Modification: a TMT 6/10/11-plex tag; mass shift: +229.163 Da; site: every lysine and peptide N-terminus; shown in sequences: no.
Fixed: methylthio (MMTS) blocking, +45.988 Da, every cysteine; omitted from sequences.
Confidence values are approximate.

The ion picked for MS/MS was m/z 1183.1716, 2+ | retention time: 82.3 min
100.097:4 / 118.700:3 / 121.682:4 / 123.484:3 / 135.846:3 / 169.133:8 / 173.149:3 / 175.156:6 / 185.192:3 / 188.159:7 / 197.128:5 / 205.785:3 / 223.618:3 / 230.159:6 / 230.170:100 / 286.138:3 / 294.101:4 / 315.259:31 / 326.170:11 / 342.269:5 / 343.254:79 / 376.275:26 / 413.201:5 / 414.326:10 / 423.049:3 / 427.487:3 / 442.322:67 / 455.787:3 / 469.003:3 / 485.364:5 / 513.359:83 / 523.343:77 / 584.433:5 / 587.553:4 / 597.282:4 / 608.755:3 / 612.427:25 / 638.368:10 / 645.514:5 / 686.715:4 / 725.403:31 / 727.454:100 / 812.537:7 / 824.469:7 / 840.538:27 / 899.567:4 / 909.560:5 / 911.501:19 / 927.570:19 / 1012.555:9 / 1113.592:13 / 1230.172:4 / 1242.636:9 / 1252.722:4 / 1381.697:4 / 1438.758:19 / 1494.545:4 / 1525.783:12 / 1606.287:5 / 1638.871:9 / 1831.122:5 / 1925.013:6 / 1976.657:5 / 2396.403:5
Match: LVAVDISPVETTSVSDFK (prob. 99%)
Elemental formula: C101[13C]8H179N21[15N]2O34
Precursor mass error: +3.9 ppm
Matched intensity: 86%
Bond coverage: 16 of 17
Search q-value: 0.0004
Organism: Oryctolagus cuniculus
Measured neutral mass: 2364.329 Da
Fragment matches: {"b_5": 727.454, "cleaved tag": 230.170, "b_3": 513.359, "b_1": 343.254, "y_2": 523.343, "b_2": 442.322, "a_1": 315.259, "y_4": 725.403, "b_6": 840.538, "y_1": 376.275, "b_4": 612.427, "b_7": 927.570, "y_6": 911.501, "y_11": 1438.758, "y_8": 1113.592, "y_12": 1525.783, "internal PVE": 326.170, "a_2": 414.326, "y_3": 638.368, "y_7": 1012.555, "y_9": 1242.636, "y_13": 1638.871, "internal PV-28": 169.133, "y_5": 824.469, "a_6": 812.537, "a_3": 485.364, "a_4": 584.433, "internal DISP": 413.201, "b_7-18": 909.560, "internal PV": 197.128, "b_10": 1252.722, "internal AVD": 286.138}

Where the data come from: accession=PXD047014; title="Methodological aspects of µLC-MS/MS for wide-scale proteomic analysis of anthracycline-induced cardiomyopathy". The specimen is from Oryctolagus cuniculus. LV myocardium lysed in SDC/urea, TCEP/MMTS, acetone precipitation, Lys-C/trypsin digestion, TMT 10-plex labelling and pooling, high-pH reversed-phase fractionation, microflow (HALO C18, 1 mm) or nanoflow LC on Q Exactive Plus, positive mode MS2. The sample: strain: New Zealand White; material: left ventricular myocardium; tmt channels: daunorubicin-treated and saline control, 3 animals each. Peptides were generated by digestion with trypsin. Fragmentation | HCD.